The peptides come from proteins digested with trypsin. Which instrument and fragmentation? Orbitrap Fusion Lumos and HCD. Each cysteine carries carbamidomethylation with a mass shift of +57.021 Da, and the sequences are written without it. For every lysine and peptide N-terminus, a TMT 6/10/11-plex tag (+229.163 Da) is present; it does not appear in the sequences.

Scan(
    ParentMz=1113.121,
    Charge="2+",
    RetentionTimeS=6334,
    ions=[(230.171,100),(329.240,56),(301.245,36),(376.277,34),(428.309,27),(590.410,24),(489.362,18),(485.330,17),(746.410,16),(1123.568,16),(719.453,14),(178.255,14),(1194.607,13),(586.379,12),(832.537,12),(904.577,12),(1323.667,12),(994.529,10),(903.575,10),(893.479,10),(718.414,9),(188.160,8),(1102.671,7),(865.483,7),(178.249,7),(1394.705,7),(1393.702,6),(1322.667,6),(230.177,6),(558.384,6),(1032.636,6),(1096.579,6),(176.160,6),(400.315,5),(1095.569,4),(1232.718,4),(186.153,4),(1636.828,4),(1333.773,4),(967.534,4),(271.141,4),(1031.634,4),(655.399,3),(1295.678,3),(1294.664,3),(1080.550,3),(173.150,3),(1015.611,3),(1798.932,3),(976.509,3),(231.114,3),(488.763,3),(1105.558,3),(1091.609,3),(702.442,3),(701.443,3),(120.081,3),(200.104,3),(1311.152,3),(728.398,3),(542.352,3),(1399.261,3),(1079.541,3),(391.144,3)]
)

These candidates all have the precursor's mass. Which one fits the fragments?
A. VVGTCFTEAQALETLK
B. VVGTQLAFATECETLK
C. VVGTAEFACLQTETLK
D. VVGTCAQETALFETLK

Candidate A. Ion types: b and y; matched: 19 for A, 8 for B, 8 for C and 9 for D.

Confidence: 99%
Ion assignments:
y1	376.277
y2	489.362
y3	590.410
y4	719.453
y5	832.537
y6	903.575
y7	1031.634
y8	1102.671
b1	329.240
b2	428.309
b3	485.330
b4	586.379
b5	746.410
b6	893.479
b7	994.529
b8	1123.568
b9	1194.607
b10	1322.667
b11	1393.702
y4-H2O	701.443
b5-H2O	728.398
b7-H2O	976.509
b8-H2O	1105.558
a1	301.245
a2	400.315
a4	558.384
a5	718.414
a6	865.483
a8	1095.569
a10	1294.664
int(AQ)	200.104
int(AQA)	271.141
F immonium	120.081
intact tag	230.171
a10 13C	1295.678
b11 13C	1394.705